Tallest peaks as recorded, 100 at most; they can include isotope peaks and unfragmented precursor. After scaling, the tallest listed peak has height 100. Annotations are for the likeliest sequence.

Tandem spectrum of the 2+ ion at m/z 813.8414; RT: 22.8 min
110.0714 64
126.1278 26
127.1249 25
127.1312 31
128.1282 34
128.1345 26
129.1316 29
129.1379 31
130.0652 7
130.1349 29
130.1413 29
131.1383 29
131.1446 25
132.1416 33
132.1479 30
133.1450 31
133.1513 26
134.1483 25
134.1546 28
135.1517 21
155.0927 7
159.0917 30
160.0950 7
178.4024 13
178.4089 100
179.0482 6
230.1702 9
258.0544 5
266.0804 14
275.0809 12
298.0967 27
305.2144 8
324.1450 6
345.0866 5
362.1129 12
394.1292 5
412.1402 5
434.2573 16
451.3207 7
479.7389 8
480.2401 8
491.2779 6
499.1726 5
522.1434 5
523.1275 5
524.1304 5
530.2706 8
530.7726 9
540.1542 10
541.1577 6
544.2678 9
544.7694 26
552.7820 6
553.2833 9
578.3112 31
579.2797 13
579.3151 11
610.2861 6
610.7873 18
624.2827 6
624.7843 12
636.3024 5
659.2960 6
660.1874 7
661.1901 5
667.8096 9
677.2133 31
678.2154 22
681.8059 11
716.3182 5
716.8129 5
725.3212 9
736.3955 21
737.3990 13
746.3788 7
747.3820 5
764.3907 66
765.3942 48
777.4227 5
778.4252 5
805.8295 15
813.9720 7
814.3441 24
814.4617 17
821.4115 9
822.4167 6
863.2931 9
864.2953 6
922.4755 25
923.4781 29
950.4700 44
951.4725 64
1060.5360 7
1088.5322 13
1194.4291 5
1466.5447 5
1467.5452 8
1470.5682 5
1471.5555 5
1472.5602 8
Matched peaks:
| m/z | ion |
|---|---|
| 110.0714 | H immonium |
| 126.1278 | reporter ion |
| 127.1249 | reporter ion |
| 127.1312 | reporter ion |
| 128.1282 | reporter ion |
| 128.1345 | reporter ion |
| 129.1316 | reporter ion |
| 129.1379 | reporter ion |
| 130.1349 | reporter ion |
| 130.1413 | reporter ion |
| 131.1383 | reporter ion |
| 131.1446 | reporter ion |
| 132.1416 | reporter ion |
| 132.1479 | reporter ion |
| 133.1450 | reporter ion |
| 133.1513 | reporter ion |
| 134.1483 | reporter ion |
| 134.1546 | reporter ion |
| 135.1517 | reporter ion |
| 159.0917 | W immonium |
| 160.0950 | W immonium isotope |
| 179.0482 | y1 |
| 266.0804 | y2 |
| 305.2144 | tag ion |
| 362.1129 | y3-H2O |
| 412.1402 | internal-HC[+57.0215]N |
| 434.2573 | b1 |
| 491.2779 | b2 |
| 499.1726 | internal-HC[+57.0215]NS |
| 522.1434 | y4-H2O |
| 523.1275 | y4-NH3 |
| 540.1542 | y4 |
| 541.1577 | y4 isotope |
| 544.2678 | b6 2+ |
| 578.3112 | b3 |
| 579.3151 | b3 isotope |
| 624.2827 | b7 2+ |
| 660.1874 | y5-NH3 |
| 661.1901 | y5-NH3 isotope |
| 677.2133 | y5 |
| 678.2154 | y5 isotope |
| 736.3955 | a4 |
| 737.3990 | a4 isotope |
| 746.3788 | b4-H2O |
| 747.3820 | b4-H2O isotope |
| 764.3907 | b4 |
| 765.3942 | b4 isotope |
| 863.2931 | y6 |
| 864.2953 | y6 isotope |
| 922.4755 | a5 |
| 923.4781 | a5 isotope |
| 950.4700 | b5 |
Rank 1: [+304.2071]-EGSWWHC[+57.0215]NSC[+57.0215]
Match confidence: 99%
Next best: none close
PTMs: a TMTpro tag on the N-terminus, carbamidomethylation on C7 and carbamidomethylation on C10; Calculated mass: 1625.6676 Da; Error: +0.4 ppm; Explained intensity: 65%; Cleavages seen: 9 of 9; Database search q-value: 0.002; Source protein: E3 SUMO-protein ligase RanBP2 (RANBP2, P49792); Protein positions: 1352-1361; Species: Homo sapiens; Observed mass: 1625.668 Da; Termini: one end was not made by the enzyme

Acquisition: The sample was prepared from Homo sapiens. Digestion protease: trypsin. MS/MS on Orbitrap Fusion Lumos, fragmentation by HCD.